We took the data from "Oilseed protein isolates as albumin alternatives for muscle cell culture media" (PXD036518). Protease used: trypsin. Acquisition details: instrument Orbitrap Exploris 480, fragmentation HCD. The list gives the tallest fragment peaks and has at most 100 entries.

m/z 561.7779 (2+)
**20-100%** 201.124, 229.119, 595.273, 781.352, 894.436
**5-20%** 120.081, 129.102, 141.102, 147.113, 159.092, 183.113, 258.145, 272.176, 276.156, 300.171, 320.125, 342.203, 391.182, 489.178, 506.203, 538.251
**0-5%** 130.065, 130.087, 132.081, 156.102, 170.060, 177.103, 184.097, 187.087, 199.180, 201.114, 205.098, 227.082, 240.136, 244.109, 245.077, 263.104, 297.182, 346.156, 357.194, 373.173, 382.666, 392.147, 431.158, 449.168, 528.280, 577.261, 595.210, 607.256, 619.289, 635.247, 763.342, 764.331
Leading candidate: DLLWGFDEK
ID confidence: confident
Modifications: none
Formula: C53H75N11O16
Calculated mass: 1121.5393 Da
Error: +1.7 ppm
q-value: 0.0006
Measured neutral mass: 1121.541 Da
Order not shown by the fragments: D1-L2
Assignments: 201.124 (a2+), 781.352 (y6+), 229.119 (b2+), 595.273 (y5+), 894.436 (y7+), 159.092 (imm(W)), 276.156 (y2+), 391.182 (y3+), 258.145 (y2-H2O+), 538.251 (y4+), 320.125 (int. GFD), 342.203 (b3+), 147.113 (y1+), 300.171 (int. LW), 506.203 (int. WGFD), 272.176 (int. LW-CO), 129.102 (y1-H2O+), 120.081 (imm(F)), 245.077 (int. DE), 763.342 (y6-H2O+), 244.109 (int. WG), 205.098 (int. GF), 177.103 (int. GF-CO), 130.087 (y1-NH3+), 449.168 (int. GFDE), 382.666 (y6-NH3++), 764.331 (y6-NH3+), 357.194 (int. LWG), 392.147 (int. FDE), 577.261 (y5-H2O+), 373.173 (y3-H2O+), 263.104 (int. FD), 528.280 (b4+)